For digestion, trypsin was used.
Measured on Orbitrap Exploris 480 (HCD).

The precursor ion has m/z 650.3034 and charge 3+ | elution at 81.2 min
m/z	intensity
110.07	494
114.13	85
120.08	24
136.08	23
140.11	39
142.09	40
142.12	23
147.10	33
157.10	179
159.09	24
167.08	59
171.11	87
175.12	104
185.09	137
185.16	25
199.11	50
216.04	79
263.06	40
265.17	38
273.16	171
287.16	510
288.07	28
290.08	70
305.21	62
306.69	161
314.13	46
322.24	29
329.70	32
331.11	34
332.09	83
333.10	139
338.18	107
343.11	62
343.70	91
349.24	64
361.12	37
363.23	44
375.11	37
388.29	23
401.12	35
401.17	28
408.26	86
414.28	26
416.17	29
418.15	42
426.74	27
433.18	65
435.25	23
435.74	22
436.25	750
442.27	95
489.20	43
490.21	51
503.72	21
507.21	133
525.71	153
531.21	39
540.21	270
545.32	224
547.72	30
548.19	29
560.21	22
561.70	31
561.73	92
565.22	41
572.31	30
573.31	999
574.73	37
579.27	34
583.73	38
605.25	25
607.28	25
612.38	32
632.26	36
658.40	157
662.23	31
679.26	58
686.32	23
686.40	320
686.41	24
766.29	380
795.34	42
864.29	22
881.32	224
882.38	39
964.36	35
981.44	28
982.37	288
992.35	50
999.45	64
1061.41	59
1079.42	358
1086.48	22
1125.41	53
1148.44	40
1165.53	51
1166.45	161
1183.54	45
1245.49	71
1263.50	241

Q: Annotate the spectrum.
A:
110.07  immonium H
120.08  immonium F
136.08  immonium Y
157.10  PS-CO internal
167.08  PS-H2O internal
171.11  PT-CO internal
175.12  y1+
185.09  PS internal
199.11  PT internal
216.04  immonium Y(ph)
287.16  b2++
305.21  whole tag
314.13  PTD internal
343.70  b3++
401.12  y2-NH3+
401.17  SPTD internal
408.26  a1+
418.15  y2+
426.74  b5-H2O++
435.74  b5++
436.25  b1+
531.21  y8-H2O++
540.21  y8++
545.32  a2+
548.19  y3-NH3+
565.22  y3+
573.31  b2+
574.73  y9-H2O++
583.73  y9++
632.26  y10++
658.40  a3+
662.23  y4-NH3+
679.26  y4+
686.40  b3+
766.29  y5+
864.29  y6-NH3+
881.32  y6+
964.36  y7-H2O+
982.37  y7+
1061.41  y8-H2O+
1079.42  y8+
1148.44  y9-H2O+
1166.45  y9+
1245.49  y10-H2O+
1263.50  y10+

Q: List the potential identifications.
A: (tmtpro)-MHLPSPTDSNFY(ph)R, probability 0.99